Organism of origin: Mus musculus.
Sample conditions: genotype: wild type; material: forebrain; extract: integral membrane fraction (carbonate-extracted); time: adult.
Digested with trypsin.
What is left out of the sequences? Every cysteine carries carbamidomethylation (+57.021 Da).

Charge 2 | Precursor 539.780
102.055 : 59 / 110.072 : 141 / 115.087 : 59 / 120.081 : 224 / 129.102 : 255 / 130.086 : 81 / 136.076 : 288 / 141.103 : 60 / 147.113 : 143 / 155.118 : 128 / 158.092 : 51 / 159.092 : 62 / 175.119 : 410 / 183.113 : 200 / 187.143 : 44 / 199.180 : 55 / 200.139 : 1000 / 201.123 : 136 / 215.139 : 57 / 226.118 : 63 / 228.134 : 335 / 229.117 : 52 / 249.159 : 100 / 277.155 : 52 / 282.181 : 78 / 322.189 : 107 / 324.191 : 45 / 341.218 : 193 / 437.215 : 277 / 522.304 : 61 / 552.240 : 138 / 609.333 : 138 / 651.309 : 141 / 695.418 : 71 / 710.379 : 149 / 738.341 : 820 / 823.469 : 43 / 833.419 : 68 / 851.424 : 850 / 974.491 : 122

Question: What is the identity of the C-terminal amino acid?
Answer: R, arginine.

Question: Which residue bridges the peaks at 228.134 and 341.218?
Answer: A gap of 113.084 fits leucine or isoleucine (L/I), residue mass 113.084.

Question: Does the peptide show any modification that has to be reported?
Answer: No.

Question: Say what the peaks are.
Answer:
y1+ +R 175.12
y3+ +FD 437.22
y4+ +D 552.24
y5+ +V 651.31
y6+ +S 738.34
y7+ +L 851.42
b2+ +NL 228.13
b3+ +L 341.22
y1-NH3+ 158.09
y7-H2O+ 833.42
b3-NH3+ 324.19
a2+ 200.14
int(LS-H2O) 183.11
int(LS) 201.12
imm. F 120.08

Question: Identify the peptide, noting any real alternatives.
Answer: NLLSVDFDR
Estimated probability: 0.99